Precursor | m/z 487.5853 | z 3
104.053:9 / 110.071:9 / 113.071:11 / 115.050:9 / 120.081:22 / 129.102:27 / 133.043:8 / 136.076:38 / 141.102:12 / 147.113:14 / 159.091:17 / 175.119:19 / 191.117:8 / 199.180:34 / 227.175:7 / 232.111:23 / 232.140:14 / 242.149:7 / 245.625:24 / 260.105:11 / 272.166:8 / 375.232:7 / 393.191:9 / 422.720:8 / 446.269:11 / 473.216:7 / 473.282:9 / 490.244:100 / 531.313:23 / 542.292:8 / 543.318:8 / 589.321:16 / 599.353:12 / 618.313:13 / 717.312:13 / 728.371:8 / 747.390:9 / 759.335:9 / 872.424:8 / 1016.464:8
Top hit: C[+57.0215]VQK[+114.0429]EIVPSMR (confidence 0.99)
Modified residues: carbamidomethylation on C1 and a diglycine remnant of ubiquitin on K4 | Monoisotopic mass: 1459.7276 Da | Matched intensity: 37% | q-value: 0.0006 | Source protein: G1/S-specific cyclin-D1 (Ccnd1, P25322) | Residues: 47-57 | Protein's organism: Mus musculus
Matched peaks:
  175.119 y1
  393.191 y3
  490.244 y4
  245.625 y4++
  260.105 b2
  759.335 b5
  872.424 b6
  473.216 y4-NH3
  133.043 a1
  232.111 a2
  104.053 immonium M

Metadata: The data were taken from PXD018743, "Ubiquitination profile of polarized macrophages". Organism of origin: Mus musculus. Cleavage enzyme: trypsin. The measurements used Q Exactive as the mass spectrometer and HCD for fragmentation.